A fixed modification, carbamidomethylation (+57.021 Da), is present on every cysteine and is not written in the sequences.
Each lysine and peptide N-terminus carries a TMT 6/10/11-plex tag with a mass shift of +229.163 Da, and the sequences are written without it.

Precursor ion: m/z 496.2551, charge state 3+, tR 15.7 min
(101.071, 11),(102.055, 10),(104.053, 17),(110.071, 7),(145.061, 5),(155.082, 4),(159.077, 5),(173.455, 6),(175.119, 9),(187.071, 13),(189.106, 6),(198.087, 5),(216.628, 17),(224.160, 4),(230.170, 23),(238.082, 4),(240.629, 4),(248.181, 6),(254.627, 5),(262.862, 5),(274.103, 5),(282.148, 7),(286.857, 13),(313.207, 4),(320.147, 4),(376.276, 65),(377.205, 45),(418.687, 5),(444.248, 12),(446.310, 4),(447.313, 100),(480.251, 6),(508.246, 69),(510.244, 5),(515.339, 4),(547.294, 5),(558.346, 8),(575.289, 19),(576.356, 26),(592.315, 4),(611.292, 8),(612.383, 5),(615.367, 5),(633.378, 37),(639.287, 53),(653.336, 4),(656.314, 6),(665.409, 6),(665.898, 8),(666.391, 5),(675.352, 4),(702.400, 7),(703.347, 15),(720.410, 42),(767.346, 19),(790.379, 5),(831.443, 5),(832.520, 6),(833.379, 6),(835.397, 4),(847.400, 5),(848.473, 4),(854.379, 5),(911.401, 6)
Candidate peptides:
1. M[Oxidation]MMQSGEAK | 0.99
Modifications: oxidation on M1
Calculated monoisotopic mass: 1485.7395 Da
Mass error: +2.6 ppm
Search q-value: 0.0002
Taxon: Homo sapiens
Assigned peaks:
(101.071, 11) Imm-Q,(102.055, 10) Imm-E,(104.053, 17) Imm-M,(110.071, 7) ?,(145.061, 5) internal SG,(155.082, 4) ?,(159.077, 5) internal GE-CO,(173.455, 6) ?,(175.119, 9) ?,(187.071, 13) internal GE,(189.106, 6) ?,(198.087, 5) ?,(216.628, 17) ?,(224.160, 4) y2++,(230.170, 23) intact tag,(238.082, 4) ?,(240.629, 4) ?,(248.181, 6) ?,(254.627, 5) ?,(262.862, 5) ?,(274.103, 5) internal SGE,(282.148, 7) ?,(286.857, 13) ?,(313.207, 4) ?,(320.147, 4) ?,(376.276, 65) y1,(377.205, 45) b1,(418.687, 5) ?,(444.248, 12) b2-CH4SO,(446.310, 4) ?,(447.313, 100) y2,(480.251, 6) a2,(508.246, 69) b2,(510.244, 5) ?,(515.339, 4) ?,(547.294, 5) ?,(558.346, 8) y3-H2O,(575.289, 19) b3-CH4SO,(576.356, 26) y3,(592.315, 4) ?,(611.292, 8) a3,(612.383, 5) ?,(615.367, 5) y4-H2O,(633.378, 37) y4,(639.287, 53) b3,(653.336, 4) ?,(656.314, 6) ?,(665.409, 6) ?,(665.898, 8) ?,(666.391, 5) ?,(675.352, 4) ?,(702.400, 7) y5-H2O,(703.347, 15) b4-CH4SO,(720.410, 42) y5,(767.346, 19) b4,(790.379, 5) b5-CH4SO,(831.443, 5) y6-NH3,(832.520, 6) ?,(833.379, 6) ?,(835.397, 4) ?,(847.400, 5) b6-CH4SO,(848.473, 4) y6,(854.379, 5) b5,(911.401, 6) b6

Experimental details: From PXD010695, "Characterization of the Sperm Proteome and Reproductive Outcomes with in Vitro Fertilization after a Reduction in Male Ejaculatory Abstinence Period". The biological material was derived from Homo sapiens. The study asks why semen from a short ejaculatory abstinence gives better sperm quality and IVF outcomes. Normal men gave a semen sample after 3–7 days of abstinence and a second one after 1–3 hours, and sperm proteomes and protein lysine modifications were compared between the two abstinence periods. Conditions of this sample: material: sperm from semen; clinical group: normal. The enzyme used for digestion was trypsin. Acquisition details: instrument Orbitrap Fusion, fragmentation HCD.